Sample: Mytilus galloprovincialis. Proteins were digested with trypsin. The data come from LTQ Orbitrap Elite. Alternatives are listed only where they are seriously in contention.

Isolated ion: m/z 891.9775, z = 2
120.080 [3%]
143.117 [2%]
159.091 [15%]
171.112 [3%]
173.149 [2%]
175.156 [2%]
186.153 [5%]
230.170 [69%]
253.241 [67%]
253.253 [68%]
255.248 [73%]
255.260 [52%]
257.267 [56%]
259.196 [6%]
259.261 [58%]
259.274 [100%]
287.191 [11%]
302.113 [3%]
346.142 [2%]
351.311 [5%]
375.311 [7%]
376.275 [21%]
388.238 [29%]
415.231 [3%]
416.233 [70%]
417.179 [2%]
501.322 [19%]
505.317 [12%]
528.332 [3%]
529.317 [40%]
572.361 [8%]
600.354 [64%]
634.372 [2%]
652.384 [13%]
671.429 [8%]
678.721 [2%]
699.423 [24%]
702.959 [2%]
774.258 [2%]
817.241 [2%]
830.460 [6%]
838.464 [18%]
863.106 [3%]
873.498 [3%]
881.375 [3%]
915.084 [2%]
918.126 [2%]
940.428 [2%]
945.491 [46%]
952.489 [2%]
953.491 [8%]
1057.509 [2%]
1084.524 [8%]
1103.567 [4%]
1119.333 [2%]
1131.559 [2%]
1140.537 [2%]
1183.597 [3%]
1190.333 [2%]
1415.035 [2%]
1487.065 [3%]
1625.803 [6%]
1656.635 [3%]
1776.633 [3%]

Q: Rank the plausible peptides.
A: [TMT6plex]-GEIAVMDWFEK[TMT6plex] (almost certain)

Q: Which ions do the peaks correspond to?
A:
| m/z | ion |
|---|---|
| 416.233 | b2 |
| 230.170 | tag ion |
| 600.354 | b4 |
| 945.491 | b7 |
| 529.317 | b3 |
| 388.238 | a2 |
| 699.423 | b5 |
| 376.275 | y1 |
| 501.322 | a3 |
| 838.464 | y4 |
| 159.091 | imm W |
| 652.384 | y3 |
| 505.317 | y2 |
| 287.191 | b1 |
| 572.361 | a4 |
| 671.429 | a5 |
| 1084.524 | y6 |
| 953.491 | y5 |
| 259.196 | a1 |
| 830.460 | b6 |
| 1103.567 | a8 |
| 1183.597 | y7 |
| 120.080 | imm F |
| 417.179 | AVMD internal |
| 1131.559 | b8 |
| 346.142 | VMD internal |
| 634.372 | y3-H2O |

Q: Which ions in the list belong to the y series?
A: y1, y2, y3, y4, y5, y6 and y7.

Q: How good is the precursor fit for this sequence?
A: The theoretical m/z is 891.9787, which gives an error of -1.3 ppm.

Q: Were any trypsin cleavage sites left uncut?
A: It has none.

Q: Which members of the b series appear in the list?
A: b1, b2, b3, b4, b5, b6, b7 and b8.